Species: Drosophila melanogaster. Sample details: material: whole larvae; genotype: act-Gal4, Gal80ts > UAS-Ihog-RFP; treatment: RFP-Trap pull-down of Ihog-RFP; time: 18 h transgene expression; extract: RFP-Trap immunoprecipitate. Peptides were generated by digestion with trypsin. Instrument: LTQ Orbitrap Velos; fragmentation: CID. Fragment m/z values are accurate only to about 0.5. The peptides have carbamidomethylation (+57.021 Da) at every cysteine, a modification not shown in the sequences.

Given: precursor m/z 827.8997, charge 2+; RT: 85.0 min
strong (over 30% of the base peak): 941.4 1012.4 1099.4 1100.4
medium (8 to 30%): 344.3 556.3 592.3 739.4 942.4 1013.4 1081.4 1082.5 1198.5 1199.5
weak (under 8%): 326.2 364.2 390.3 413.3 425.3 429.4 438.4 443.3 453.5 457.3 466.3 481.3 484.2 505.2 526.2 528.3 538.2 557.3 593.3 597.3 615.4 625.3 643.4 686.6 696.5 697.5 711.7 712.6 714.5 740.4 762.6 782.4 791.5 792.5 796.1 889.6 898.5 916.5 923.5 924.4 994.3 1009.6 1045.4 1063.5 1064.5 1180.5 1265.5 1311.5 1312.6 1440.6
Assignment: ITELVSADSFSDNTR
How sure: confident
Modified residues: none | Chemical formula: C69H111N19O28 | Monoisotopic mass: 1653.7846 Da | Precursor mass error: +0.2 ppm | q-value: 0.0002 | From protein: SD11922p (Spn55B, Q7JV69) | Taxon: Drosophila melanogaster | Precursor neutral mass: 1653.785 Da | Residues the ladder does not order: I1-T2, D8-S9, N13-R15
Fragment assignments:
ion	m/z
y3	390.3
y4	505.2
y5	592.3
y6	739.4
y8	941.4
y9	1012.4
y10	1099.4
y11	1198.5
y13	1440.6
b3	344.3
b4	457.3
b5	556.3
b6	643.4
b7	714.5
b9	916.5
b10	1063.5
b12	1265.5
y9-H2O	994.3
y10-H2O	1081.4
y11-H2O	1180.5
b3-H2O	326.2
b5-H2O	538.2
b6-H2O	625.3
b7-H2O	696.5
b9-H2O	898.5
a5	528.3
a6	615.4
b5 isotope	557.3
y5 isotope	593.3
b7-H2O isotope	697.5
y6 isotope	740.4
y8 isotope	942.4
y9 isotope	1013.4
b10 isotope	1064.5
y10 isotope	1100.4
y11 isotope	1199.5